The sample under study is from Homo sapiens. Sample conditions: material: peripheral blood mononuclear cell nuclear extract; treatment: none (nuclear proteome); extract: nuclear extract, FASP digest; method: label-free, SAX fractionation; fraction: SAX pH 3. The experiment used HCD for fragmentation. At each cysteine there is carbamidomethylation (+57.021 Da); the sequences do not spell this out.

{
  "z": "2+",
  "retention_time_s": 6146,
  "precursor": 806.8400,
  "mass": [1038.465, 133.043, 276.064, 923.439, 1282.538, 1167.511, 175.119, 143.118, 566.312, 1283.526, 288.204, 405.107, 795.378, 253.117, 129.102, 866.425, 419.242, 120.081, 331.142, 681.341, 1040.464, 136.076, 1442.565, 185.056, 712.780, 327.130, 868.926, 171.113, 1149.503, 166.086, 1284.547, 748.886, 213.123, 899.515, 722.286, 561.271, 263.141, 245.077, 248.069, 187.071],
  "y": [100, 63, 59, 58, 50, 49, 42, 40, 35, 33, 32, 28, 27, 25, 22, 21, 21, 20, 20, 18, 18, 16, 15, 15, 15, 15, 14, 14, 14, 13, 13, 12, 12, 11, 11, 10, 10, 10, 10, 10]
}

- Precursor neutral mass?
  A neutral mass of 1611.665 Da follows from (m/z − 1.00728) × 2.

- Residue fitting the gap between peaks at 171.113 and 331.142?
  The gap is 160.029, which matches cysteine (C) with carbamidomethylation, residue mass 160.031.

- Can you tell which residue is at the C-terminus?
  Arginine (R).

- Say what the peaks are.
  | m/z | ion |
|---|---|
| 120.08 | Imm-F |
| 133.04 | Imm-C(cam) |
| 143.12 | a2 |
| 171.11 | b2 |
| 175.12 | y1 |
| 245.08 | int. DE |
| 248.07 | int. CD-28 |
| 276.06 | int. CD |
| 288.20 | y2 |
| 331.14 | b3 |
| 405.11 | int. CDE |
| 419.24 | y3 |
| 566.31 | y4 |
| 681.34 | y5 |
| 712.78 | y12-18(2+) |
| 795.38 | y6 |
| 866.43 | y7 |
| 923.44 | y8 |
| 1038.47 | y9 |
| 1149.50 | y10-18 |
| 1167.51 | y10 |
| 1282.54 | y11 |
| 1442.57 | y12 |

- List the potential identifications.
  - GICDEN[Deamidated]GANDFMLR | 99%